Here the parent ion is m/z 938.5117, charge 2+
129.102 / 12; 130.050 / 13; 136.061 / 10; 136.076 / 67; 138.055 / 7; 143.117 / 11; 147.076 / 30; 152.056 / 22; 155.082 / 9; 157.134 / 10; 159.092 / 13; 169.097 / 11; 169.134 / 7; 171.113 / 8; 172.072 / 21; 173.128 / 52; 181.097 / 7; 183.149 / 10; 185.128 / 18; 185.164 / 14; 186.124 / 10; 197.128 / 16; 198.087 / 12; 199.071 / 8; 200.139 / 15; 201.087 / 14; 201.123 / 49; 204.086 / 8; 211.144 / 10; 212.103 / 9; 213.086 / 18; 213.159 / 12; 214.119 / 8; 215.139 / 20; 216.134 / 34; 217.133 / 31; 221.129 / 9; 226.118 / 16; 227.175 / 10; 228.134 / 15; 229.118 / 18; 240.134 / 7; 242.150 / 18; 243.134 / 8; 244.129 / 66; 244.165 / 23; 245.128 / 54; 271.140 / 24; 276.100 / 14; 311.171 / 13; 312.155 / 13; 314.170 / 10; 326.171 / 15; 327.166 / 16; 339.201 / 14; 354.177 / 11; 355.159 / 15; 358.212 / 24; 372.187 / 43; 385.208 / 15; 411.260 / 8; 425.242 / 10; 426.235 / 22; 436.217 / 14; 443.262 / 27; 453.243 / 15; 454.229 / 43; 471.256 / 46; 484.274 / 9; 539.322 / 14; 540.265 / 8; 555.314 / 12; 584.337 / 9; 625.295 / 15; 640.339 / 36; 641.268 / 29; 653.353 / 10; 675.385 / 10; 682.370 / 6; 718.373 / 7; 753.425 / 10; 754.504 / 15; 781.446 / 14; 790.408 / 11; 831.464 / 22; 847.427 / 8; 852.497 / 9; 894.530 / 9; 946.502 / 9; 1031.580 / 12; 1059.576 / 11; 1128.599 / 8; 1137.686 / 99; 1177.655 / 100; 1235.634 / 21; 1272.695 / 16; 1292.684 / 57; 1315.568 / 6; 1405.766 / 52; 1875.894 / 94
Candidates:
1. SLGNVIDPLDVIHGVSLQ | confident, 99%
Modifications: none
Precursor mass error: -0.7 ppm
Backbone bonds with an ion: 9 of 17
Source protein: Valine--tRNA ligase (Vars1, Q9Z1Q9)
Position in protein: 865-882
Taxon: Mus musculus
Marked peaks: y1-NH3 130.050 | y1 147.076 | a2 173.128 | b2 201.123 | GVS-H2O internal 226.118 | b3-H2O 240.134 | y2-H2O 242.150 | y2-NH3 243.134 | GVS internal 244.129 | GNV internal 271.140 | IDP internal 326.171 | b4-H2O 354.177 | b4-NH3 355.159 | b4 372.187 | VIDP internal 425.242 | a5 443.262 | b5-H2O 453.243 | b5-NH3 454.229 | b5 471.256 | b6 584.337 | y6 640.339 | PLDVIH internal 675.385 | y7 753.425 | y8 852.497 | y11 1177.655 | y12 1292.684 | y13 1405.766

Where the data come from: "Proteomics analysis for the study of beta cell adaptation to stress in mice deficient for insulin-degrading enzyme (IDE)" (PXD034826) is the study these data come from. Sample species: Mus musculus. Sample conditions: strain: NOD; material: pancreatic islets. Digestion: trypsin. Acquired on timsTOF. Fragment peaks have been charge-reduced to 1+ wherever their charge could be determined.